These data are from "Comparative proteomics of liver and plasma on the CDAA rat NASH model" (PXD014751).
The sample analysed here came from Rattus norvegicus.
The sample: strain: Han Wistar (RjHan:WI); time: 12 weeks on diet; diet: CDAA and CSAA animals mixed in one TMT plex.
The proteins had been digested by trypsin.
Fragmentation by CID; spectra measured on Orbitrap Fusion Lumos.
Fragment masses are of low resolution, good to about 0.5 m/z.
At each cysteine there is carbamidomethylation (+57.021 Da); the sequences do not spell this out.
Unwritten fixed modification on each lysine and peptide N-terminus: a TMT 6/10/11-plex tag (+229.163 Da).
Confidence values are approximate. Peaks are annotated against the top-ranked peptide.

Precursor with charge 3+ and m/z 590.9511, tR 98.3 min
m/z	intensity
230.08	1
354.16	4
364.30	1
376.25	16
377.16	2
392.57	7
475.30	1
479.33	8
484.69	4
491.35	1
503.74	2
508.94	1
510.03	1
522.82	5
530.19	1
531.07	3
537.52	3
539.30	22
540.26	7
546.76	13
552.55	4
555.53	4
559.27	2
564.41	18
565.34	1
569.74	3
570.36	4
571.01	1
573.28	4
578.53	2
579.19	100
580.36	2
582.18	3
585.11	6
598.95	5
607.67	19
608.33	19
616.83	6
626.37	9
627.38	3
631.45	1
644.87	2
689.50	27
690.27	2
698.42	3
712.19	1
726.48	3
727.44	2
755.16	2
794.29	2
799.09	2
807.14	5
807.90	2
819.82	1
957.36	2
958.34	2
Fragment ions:
376.25	y1 +K
539.30	y2 +Y
626.37	y3 +S
957.36	b6
479.33	b6^2+
522.82	b7^2+ +S
573.28	b8^2+ +T
616.83	b9^2+ +S
564.41	b8-H2O^2+
607.67	b9-H2O^2+
689.50	b10-H2O^2+ or y10-NH3^2+
585.11	p-H2O^3+
540.26	y2 isotope
627.38	y3 isotope
958.34	b6 isotope
Best match: M[Oxidation]CEAGYSTSYK
Assignment confidence: very strong
Other possibilities: none found
Mods: oxidation on M1
Elemental formula: C70[13C]8H121N15[15N]2O25S2
Precursor error: -3.1 ppm
Share of listed intensity explained: 41%
Bonds covered: 5 of 10
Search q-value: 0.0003
Protein's organism: Rattus norvegicus
Precursor neutral mass: 1769.831 Da
Residues the ladder does not order: M1-Y6